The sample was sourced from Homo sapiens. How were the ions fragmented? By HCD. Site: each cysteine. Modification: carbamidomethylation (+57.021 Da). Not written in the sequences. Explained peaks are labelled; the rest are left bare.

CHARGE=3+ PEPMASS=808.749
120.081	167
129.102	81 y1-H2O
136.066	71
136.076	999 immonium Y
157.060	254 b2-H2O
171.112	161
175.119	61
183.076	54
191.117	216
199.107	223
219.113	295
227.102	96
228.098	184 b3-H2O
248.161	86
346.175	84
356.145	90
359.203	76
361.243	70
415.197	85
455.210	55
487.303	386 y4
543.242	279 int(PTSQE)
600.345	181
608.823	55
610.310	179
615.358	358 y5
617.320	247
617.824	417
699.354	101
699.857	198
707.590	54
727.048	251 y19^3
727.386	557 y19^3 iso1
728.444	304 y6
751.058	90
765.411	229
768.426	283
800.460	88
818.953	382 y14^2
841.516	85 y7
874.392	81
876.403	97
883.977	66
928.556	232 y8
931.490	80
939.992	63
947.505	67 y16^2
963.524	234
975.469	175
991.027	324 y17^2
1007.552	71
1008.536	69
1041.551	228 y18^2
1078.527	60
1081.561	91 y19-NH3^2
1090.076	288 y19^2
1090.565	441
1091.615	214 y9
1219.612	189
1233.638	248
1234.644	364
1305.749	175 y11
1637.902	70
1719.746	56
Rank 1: SSAPTSQEPAYTLYSLIQPSRK
Assignment confidence: 0.99
Other possibilities: none
Molecular formula: C107H170N28O36 | Monoisotopic mass: 2423.2333 Da | Explained intensity: 47% | Bonds covered: 12 of 21 | Source protein: Natural killer cell receptor 2B4 (CD244, Q9BZW8) | Order not shown by the fragments: S1-A3, Q7-E8, P9-Y11, T12-L13, P19-K22